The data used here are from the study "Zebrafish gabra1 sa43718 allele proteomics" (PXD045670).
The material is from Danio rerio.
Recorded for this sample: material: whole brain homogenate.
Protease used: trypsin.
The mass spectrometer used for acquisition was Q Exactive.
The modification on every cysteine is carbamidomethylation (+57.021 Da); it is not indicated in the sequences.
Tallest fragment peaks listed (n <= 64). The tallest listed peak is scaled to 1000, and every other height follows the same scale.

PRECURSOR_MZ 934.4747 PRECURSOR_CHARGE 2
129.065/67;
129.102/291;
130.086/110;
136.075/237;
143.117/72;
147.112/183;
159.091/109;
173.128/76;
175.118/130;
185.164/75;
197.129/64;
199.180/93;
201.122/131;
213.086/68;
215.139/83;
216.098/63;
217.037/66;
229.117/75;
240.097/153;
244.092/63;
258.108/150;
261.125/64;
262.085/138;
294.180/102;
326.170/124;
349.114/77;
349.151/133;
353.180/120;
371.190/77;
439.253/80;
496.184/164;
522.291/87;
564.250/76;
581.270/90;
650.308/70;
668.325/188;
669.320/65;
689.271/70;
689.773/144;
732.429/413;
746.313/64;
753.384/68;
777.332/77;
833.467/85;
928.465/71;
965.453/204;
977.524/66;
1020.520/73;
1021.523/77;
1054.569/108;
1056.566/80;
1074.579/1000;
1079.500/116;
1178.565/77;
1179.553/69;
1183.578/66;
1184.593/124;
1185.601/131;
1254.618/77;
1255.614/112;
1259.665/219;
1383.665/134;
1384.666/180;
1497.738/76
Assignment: FSNM(+15.99)LGQPGSTPLDLFK
Estimated probability: 90%
Molecular formula: C84H130N20O26S
Theoretical neutral mass: 1866.9186 Da
Intensity explained: 43%
Backbone bonds with an ion: 10 of 16
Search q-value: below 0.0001
Taxon: Danio rerio
Neutral mass: 1866.935 Da
Peak annotations: {"1074.579": "y10", "732.429": "y6", "129.102": "y1-H2O", "1259.665": "y12", "147.112": "y1", "496.184": "b4", "349.151": "b3", "1185.601": "y11-NH3", "326.170": "internal PLD", "130.086": "y1-NH3", "294.180": "y2", "522.291": "y4", "833.467": "y7", "439.253": "internal PLDL", "1056.566": "y10-H2O", "777.332": "b7-NH3", "349.114": "internal SNM(+15.99)", "977.524": "y9"}
Probable second peptide in the scan: EQLIEAYNQLFQSQR, charge 2, m/z 933.97; its peaks: y1 175.118, b2 258.108, b3 371.190, y8 1020.520, y9 1183.578, y10 1254.618, y11 1383.665